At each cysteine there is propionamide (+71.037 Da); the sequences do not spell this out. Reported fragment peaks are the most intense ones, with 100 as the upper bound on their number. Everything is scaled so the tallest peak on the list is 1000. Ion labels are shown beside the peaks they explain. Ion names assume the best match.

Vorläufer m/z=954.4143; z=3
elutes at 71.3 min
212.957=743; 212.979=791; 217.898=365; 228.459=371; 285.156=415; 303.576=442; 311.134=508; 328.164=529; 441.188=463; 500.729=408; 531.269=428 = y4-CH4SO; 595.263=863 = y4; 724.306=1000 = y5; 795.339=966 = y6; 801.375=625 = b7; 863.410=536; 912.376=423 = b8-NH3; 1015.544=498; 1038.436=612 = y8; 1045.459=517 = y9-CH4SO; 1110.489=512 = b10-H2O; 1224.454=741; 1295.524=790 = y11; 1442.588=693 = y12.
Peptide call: QDLEDSLQAQQYFADANEAESWM[Oxidation]R 90%
Modifications: oxidation on M23 | Formula: C121H177N33O46S | Calculated monoisotopic mass: 2860.2246 Da | Explained intensity: 52% | Protein's organism: Bos taurus | Neutral mass: 2860.221 Da | Residues whose order the peaks leave open: Q1-L7, Q8-Y12, A14-A16, N17-E18, S21-R24

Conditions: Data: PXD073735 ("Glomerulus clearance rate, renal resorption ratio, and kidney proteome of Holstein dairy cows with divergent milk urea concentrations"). Organism: Bos taurus. The sample: strain: German Holstein; material: kidney cortex and medulla; medium: total mixed ration, 15% crude protein. Enzymatic digestion was performed using trypsin. Spectrometer: Q Exactive HF.